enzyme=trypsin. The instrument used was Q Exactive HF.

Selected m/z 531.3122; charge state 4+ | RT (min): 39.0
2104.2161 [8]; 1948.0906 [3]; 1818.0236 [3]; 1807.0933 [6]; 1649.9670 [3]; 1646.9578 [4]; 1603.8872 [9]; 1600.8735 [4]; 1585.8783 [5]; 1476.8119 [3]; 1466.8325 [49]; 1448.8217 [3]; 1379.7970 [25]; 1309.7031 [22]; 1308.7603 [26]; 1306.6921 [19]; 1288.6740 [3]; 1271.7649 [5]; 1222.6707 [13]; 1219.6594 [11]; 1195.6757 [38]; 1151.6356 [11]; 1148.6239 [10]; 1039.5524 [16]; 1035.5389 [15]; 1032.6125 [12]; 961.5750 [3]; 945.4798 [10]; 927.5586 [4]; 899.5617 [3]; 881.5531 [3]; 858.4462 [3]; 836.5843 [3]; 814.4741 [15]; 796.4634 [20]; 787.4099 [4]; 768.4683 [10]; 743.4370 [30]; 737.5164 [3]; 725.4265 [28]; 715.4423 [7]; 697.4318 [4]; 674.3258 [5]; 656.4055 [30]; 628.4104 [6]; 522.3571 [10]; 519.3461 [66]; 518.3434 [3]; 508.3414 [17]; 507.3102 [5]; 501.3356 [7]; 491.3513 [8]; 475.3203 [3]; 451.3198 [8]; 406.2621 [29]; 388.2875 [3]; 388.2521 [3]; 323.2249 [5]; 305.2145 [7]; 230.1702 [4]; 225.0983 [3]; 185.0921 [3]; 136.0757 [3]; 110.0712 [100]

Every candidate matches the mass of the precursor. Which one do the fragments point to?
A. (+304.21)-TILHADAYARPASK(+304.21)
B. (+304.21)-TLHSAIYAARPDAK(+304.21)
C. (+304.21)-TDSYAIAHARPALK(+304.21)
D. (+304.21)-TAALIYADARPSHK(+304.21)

Choice B, (+304.21)-TLHSAIYAARPDAK(+304.21).

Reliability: near certain
Ions assigned:
- Imm-H, 110.0712
- Imm-Y, 136.0757
- int(HS), 225.0983
- whole tag, 305.2145
- b1, 406.2621
- y1, 451.3198
- a2, 491.3513
- b2-H2O, 501.3356
- b2, 519.3461
- y2, 522.3571
- a3, 628.4104
- b3, 656.4055
- a4, 715.4423
- b4-H2O, 725.4265
- b4, 743.4370
- b5-H2O, 796.4634
- b5, 814.4741
- a6, 899.5617
- b6, 927.5586
- y6, 961.5750
- y7, 1032.6125
- y8, 1195.6757
- y9, 1308.7603
- y10, 1379.7970
- y11-H2O, 1448.8217
- y11, 1466.8325
- y12-H2O, 1585.8783
- b12, 1600.8735
- y12, 1603.8872